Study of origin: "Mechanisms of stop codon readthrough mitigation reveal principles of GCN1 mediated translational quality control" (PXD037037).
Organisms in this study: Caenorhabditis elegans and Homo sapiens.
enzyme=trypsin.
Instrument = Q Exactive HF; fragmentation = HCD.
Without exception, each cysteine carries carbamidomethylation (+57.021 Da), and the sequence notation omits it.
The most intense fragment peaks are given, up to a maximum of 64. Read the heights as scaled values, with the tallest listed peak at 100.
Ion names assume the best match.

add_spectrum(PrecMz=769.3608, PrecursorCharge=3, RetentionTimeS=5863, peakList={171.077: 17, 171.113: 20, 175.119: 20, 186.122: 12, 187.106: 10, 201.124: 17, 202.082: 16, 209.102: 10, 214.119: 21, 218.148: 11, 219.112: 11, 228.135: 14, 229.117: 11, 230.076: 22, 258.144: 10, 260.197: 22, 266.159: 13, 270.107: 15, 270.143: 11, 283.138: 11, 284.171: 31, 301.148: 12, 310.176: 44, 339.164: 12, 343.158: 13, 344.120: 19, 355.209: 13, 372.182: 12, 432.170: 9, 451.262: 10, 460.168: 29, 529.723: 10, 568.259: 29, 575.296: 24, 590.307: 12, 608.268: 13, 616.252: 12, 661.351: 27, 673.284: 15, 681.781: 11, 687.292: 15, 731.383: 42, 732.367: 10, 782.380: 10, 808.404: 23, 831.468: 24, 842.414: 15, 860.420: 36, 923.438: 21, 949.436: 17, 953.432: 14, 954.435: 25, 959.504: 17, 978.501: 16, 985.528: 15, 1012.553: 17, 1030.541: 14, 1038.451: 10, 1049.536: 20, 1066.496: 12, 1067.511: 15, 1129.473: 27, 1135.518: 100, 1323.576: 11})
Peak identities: [(202.082, "a2+"), (214.119, "internal GVG"), (230.076, "b2+"), (266.159, "y2-H2O+"), (284.171, "y2+"), (343.158, "internal EGVG"), (344.120, "b3+"), (355.209, "y3+"), (529.723, "b9++"), (575.296, "y5+"), (616.252, "internal PHM[Oxidation]YA"), (687.292, "internal PHM[Oxidation]YAA"), (731.383, "y7+"), (842.414, "y8-H2O+"), (860.420, "y8+"), (923.438, "y17-H2O++"), (959.504, "y9+"), (1030.541, "y10+"), (1129.473, "b10+")]
Proposed peptides:
* NDNVPHM[Oxidation]YAAFAVEGVGYAHK: 99%
PTMs: oxidation on M7; Molecular formula: C103H148N28O31S; Bond coverage: 11 of 20; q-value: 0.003; From protein: Cytochrome b-c1 complex subunit 1, mitochondrial (ucr-1, P98080); Protein's organism: Caenorhabditis elegans; Measured neutral mass: 2305.061 Da